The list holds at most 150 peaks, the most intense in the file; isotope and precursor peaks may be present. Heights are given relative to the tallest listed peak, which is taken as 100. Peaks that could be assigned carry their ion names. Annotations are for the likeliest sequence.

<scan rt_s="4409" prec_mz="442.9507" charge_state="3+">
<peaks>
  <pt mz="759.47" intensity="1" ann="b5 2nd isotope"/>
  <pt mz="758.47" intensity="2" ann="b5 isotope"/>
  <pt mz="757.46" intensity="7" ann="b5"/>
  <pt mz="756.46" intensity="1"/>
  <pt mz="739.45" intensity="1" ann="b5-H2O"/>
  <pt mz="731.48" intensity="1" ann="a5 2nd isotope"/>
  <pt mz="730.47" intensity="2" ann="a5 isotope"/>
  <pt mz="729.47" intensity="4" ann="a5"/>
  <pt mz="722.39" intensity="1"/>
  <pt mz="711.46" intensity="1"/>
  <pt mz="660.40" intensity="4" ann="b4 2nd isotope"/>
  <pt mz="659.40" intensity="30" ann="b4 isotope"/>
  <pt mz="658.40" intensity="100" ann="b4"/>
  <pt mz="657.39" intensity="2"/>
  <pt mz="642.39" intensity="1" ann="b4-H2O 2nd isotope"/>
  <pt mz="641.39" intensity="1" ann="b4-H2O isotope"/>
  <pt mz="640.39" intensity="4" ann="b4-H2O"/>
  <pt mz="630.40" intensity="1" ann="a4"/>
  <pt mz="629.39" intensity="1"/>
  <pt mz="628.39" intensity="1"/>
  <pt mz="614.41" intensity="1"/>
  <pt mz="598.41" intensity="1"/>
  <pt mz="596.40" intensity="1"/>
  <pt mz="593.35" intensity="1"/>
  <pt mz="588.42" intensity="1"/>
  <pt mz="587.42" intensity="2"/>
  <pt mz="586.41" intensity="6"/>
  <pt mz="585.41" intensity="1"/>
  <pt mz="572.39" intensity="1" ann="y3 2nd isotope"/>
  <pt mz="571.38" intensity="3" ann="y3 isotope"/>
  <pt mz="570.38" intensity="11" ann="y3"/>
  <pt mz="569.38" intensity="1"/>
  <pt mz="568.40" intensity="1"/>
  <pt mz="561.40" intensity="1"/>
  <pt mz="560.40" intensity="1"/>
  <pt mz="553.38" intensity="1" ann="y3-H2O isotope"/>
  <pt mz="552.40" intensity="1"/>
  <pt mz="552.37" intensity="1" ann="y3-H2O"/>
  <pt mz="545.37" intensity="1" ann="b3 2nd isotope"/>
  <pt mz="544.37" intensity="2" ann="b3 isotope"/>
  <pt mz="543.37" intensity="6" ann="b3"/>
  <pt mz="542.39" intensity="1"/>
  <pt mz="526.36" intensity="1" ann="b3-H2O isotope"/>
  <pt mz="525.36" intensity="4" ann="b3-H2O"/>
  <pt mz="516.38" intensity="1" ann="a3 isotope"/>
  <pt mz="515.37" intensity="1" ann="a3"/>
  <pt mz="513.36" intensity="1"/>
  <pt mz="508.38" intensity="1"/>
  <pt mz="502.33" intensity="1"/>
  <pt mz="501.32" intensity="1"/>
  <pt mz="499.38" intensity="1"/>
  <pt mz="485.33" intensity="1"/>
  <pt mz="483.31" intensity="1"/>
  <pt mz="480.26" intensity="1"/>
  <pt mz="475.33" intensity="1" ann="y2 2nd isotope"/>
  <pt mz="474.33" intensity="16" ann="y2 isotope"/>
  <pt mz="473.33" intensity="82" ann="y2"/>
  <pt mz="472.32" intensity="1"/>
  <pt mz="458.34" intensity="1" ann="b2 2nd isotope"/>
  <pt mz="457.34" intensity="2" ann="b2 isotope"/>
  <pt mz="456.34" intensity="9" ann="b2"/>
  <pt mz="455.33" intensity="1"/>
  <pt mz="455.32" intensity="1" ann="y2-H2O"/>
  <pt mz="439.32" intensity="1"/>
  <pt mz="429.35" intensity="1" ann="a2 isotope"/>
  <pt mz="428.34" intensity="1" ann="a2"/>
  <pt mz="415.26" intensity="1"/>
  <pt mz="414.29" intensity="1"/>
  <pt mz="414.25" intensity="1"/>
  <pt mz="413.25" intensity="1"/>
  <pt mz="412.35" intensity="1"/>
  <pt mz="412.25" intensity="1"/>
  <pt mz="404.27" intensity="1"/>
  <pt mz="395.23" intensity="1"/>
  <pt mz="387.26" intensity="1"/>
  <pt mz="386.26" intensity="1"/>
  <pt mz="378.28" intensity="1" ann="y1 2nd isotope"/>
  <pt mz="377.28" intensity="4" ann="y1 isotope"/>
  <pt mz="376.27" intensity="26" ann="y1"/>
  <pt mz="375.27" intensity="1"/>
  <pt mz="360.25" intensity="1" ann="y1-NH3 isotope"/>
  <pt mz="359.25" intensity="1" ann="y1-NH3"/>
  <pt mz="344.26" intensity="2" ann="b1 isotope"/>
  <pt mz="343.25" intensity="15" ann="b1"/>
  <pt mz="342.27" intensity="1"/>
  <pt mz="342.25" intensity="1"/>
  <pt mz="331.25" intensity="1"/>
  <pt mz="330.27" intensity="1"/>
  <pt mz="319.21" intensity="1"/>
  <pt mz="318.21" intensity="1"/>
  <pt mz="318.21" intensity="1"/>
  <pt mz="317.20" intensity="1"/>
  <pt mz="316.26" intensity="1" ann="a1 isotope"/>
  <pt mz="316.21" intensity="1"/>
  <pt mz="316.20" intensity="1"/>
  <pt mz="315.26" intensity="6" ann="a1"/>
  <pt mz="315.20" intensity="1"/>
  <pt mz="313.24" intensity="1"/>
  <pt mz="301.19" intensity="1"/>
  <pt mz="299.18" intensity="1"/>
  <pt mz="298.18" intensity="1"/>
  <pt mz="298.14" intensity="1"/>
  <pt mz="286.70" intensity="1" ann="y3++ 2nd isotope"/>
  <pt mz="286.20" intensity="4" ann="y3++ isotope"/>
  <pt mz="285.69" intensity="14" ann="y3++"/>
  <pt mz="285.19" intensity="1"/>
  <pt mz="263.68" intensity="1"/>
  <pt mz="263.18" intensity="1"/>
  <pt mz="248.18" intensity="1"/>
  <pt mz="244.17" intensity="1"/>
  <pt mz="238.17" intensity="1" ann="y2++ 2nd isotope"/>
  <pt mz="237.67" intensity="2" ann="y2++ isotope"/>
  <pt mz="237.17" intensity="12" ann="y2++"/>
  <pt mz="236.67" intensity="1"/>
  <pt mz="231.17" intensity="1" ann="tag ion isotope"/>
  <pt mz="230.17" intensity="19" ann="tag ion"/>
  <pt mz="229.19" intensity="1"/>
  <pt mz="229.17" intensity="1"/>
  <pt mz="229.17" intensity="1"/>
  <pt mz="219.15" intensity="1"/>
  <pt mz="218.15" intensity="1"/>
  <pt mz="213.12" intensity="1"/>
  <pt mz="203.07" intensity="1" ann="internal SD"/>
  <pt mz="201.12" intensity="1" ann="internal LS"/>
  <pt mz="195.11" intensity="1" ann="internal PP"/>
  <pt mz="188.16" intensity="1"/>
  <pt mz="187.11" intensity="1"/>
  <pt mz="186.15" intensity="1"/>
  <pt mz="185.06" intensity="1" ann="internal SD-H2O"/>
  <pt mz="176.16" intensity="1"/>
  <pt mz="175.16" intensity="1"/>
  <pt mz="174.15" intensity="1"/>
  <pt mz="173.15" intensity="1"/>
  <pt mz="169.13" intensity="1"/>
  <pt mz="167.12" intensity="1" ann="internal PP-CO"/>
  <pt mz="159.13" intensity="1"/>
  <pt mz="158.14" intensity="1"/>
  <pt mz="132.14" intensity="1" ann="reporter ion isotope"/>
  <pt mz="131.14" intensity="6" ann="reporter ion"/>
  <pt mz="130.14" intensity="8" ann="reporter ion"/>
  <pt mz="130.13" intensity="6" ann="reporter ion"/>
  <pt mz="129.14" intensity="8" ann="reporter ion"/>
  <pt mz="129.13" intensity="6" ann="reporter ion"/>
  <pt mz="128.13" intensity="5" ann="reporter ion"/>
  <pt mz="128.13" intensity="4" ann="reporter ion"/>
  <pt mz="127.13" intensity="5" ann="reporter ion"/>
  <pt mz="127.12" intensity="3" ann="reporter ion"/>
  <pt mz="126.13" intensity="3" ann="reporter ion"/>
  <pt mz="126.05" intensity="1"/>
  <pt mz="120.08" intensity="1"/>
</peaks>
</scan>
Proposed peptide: (tmt)-LLSDVPPK(tmt) (0.99)
Formula: C56[13C]8H109N11[15N]2O16; Precursor error: -1.6 ppm; Matched intensity: 93%; Bond coverage: 7 of 7; From protein: BcDNA.GH08312 (Sap-r, Q9Y125); Location: 833-840; Protein's organism: Drosophila melanogaster; Measured neutral mass: 1325.830 Da; Residues whose order the peaks leave open: none

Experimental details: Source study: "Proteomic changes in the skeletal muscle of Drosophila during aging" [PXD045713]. Source species: Drosophila melanogaster. Experimental condition: run type: fraction series; strain: w1118; material: thorax (skeletal muscle), male; mixed conditions: age 1 week and 8 weeks; fraction: 1. Protein cleavage by trypsin. The spectra come from Orbitrap Fusion, and fragmentation was by HCD.